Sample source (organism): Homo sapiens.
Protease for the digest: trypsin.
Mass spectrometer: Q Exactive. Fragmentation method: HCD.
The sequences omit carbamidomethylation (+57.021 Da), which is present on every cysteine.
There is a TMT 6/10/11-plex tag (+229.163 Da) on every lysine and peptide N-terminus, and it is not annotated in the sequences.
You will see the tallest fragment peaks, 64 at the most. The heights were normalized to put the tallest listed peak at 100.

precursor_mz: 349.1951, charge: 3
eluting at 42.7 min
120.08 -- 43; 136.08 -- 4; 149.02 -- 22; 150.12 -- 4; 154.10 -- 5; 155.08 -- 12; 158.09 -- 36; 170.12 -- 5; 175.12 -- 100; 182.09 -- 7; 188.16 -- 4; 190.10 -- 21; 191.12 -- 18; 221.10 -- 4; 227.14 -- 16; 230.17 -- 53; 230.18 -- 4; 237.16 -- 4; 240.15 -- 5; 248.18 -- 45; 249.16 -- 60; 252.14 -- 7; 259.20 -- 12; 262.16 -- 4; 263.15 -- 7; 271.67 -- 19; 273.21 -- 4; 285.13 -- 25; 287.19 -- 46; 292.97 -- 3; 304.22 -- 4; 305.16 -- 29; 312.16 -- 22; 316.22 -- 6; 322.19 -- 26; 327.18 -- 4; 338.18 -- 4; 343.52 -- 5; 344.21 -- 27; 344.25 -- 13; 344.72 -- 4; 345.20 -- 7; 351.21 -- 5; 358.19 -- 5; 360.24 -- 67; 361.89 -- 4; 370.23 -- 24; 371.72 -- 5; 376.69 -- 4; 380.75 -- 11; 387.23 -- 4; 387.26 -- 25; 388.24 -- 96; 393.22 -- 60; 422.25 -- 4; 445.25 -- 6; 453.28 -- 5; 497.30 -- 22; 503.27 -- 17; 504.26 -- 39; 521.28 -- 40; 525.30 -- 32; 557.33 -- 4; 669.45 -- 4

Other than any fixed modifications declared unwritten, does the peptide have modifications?
No modification to report.

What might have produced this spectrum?
  GTHQAFR, 0.99

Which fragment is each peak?
mz,ion
120.08,immonium F
158.09,y(1)-NH3
175.12,y(1)
230.17,cleaved tag
259.20,a(1)
263.15,b(3)²⁺
287.19,b(1)
305.16,y(2)-NH3
322.19,y(2)
327.18,b(4)²⁺
343.52,p-NH3³⁺
360.24,a(2)
370.23,b(2)-H2O
388.24,b(2)
393.22,y(3)
497.30,a(3)
503.27,y(4)-H2O
504.26,y(4)-NH3
521.28,y(4)
525.30,b(3)

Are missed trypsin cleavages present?
No, none.

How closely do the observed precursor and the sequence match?
The theoretical m/z is 349.1962, which gives an error of -3.1 ppm.

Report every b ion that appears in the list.
b1, b2, b3 and b4.